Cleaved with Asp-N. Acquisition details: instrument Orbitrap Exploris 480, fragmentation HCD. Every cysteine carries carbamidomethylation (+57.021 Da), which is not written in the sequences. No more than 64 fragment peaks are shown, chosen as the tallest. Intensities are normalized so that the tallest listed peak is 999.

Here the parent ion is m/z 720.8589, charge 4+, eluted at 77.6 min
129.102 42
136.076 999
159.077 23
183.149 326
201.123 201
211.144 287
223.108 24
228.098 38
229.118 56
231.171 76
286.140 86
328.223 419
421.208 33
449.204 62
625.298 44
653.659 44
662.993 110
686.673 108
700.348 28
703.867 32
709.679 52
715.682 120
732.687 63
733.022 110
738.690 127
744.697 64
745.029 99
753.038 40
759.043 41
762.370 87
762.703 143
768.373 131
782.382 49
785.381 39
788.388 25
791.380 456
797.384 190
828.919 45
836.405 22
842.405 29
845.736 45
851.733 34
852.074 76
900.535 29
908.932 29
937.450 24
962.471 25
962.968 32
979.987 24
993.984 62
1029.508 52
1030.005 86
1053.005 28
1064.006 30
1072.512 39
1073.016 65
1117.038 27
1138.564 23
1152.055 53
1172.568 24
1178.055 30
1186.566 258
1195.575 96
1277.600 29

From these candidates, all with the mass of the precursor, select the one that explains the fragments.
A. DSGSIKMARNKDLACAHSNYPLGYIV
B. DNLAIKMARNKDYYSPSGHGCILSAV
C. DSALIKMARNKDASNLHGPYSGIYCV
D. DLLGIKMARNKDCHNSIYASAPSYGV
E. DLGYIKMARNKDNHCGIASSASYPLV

Choice E (DLGYIKMARNKDNHCGIASSASYPLV). b and y ions that find a matching peak: 1 for A, 1 for B, 0 for C, 1 for D and 21 for E.

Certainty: almost certain, 99%
Peak annotations: {"231.171": "y2 +LV", "328.223": "y3 +P", "229.118": "b2 +DL", "286.140": "b3 +G", "449.204": "b4 +Y", "828.919": "b14(2+)", "908.932": "b15(2+) +C", "937.450": "b16(2+) +G", "625.298": "b16(3+)", "993.984": "b17(2+) +I", "662.993": "b17(3+)", "1029.508": "b18(2+) +A", "686.673": "b18(3+)", "1073.016": "b19(2+) +S", "715.682": "b19(3+)", "744.697": "b20(3+) +S", "1152.055": "b21(2+) +A", "768.373": "b21(3+)", "1195.575": "b22(2+) +S", "797.384": "b22(3+)", "851.733": "b23(3+) +Y", "1064.006": "b19-H2O(2+)", "1186.566": "b22-H2O(2+)", "201.123": "a2", "421.208": "a4", "159.077": "int AS", "183.149": "int PL-CO", "211.144": "int PL", "136.076": "Imm-Y", "745.029": "b20(3+) isotope", "852.074": "b23(3+) isotope", "1030.005": "b18(2+) isotope"}